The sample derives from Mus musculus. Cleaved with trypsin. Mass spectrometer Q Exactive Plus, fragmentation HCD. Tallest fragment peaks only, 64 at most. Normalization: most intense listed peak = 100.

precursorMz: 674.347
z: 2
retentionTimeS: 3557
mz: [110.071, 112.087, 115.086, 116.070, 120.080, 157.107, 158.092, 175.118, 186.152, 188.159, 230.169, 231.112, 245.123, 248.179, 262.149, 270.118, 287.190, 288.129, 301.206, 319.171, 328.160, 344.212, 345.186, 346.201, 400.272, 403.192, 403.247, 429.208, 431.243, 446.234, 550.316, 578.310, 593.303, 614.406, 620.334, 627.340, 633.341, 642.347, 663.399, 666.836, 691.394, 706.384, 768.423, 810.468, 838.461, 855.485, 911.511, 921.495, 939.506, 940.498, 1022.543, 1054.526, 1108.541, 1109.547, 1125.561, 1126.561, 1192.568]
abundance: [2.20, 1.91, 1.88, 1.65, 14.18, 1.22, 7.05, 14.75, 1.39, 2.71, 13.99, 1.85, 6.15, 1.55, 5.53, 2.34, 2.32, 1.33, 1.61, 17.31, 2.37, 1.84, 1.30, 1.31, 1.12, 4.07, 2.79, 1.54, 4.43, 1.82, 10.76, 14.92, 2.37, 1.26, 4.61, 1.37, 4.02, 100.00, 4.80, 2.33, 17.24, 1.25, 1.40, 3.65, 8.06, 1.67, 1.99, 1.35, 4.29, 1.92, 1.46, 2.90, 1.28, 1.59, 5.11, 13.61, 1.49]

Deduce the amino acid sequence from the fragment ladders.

Converting the precursor at m/z 674.347 (2+) to neutral mass gives 1346.679 Da.

b ions read from the N-terminal end; the starting point is a proton (1.007):
b1 287.190: +286.183 = G with the terminal +229.16
b2 344.212: +57.022 = G
b3 431.243: +87.031 = S
b4 578.310: +147.067 = F
b5 691.394: +113.084 = L/I
b6 838.461: +147.067 = F
b7 939.506: +101.045 = T
Subtracting water and the last b ion from MH+: 390.17 = a gap (residues unknown)

That gives [TMT6plex]-GGSFLFT[gap 390.17]; these steps do not settle the rest. Any L could be I.

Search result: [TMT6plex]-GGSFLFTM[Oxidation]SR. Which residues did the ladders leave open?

390.17 = M[Oxidation]SR (calculated 390.169)
The peptide's calculated mass is 1346.686 Da.

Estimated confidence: almost certain
Peak identities: {"R-NH3 immonium": 112.09, "F immonium": 120.08, "y1-H2O": 157.11, "y1-NH3": 158.09, "y1": 175.12, "whole tag": 230.17, "y2-NH3": 245.12, "y2": 262.15, "b1": 287.19, "b2": 344.21, "y3-CH4SO": 345.19, "a3": 403.25, "b3": 431.24, "y4-CH4SO": 446.23, "a4": 550.32, "b4": 578.31, "y5-CH4SO": 593.30, "parent-CH4SO^2": 642.35, "a5": 663.40, "b5": 691.39, "y6-CH4SO": 706.38, "a6": 810.47, "b6": 838.46, "a7": 911.51, "b7-H2O": 921.50, "b7": 939.51, "b8-CH4SO": 1022.54}